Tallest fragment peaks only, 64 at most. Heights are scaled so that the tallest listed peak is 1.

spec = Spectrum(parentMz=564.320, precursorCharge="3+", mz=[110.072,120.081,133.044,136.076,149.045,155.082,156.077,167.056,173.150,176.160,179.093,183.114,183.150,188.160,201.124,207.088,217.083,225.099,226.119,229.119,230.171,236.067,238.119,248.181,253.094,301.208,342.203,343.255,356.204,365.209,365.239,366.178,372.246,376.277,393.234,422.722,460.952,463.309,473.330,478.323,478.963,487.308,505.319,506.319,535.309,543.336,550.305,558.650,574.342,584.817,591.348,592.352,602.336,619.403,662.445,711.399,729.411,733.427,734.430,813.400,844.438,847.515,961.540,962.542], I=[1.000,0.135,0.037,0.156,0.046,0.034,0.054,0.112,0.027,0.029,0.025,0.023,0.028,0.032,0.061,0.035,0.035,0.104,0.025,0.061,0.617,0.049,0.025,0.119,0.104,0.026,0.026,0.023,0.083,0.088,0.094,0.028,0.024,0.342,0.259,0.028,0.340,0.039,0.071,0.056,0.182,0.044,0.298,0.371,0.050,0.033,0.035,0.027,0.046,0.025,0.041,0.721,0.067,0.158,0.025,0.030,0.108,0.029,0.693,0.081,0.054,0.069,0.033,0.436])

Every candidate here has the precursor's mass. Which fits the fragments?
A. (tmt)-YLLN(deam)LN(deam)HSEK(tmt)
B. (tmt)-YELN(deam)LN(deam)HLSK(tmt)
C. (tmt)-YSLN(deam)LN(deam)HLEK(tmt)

(tmt)-YLLN(deam)LN(deam)HSEK(tmt), labeled A. Number of matched b and y ions: 14 for A, 3 for B and 3 for C.

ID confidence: 0.99
What each peak is: 110.072 (imm(H)); 592.352 (y3); 734.430 (b4); 230.171 (whole tag); 962.542 (b6); 506.319 (b2); 376.277 (y1); 505.319 (y2); 393.234 (b1); 619.403 (b3); 136.076 (imm(Y)); 729.411 (y4); 253.094 (internal N(deam)H); 225.099 (internal HS); 365.239 (a1); 365.209 (y4++); 356.204 (y4-H2O++); 847.515 (b5); 201.124 (internal LN(deam)-CO); 229.119 (internal LN(deam)); 478.323 (a2); 844.438 (y5); 574.342 (y3-H2O); 487.308 (y2-H2O); 207.088 (internal HS-H2O); 550.305 (b7++); 217.083 (internal SE); 711.399 (y4-H2O); 366.178 (internal LN(deam)H); 422.722 (y5++); 558.650 (precursor-NH3+++); 342.203 (internal LLN(deam)); 584.817 (b8-H2O++)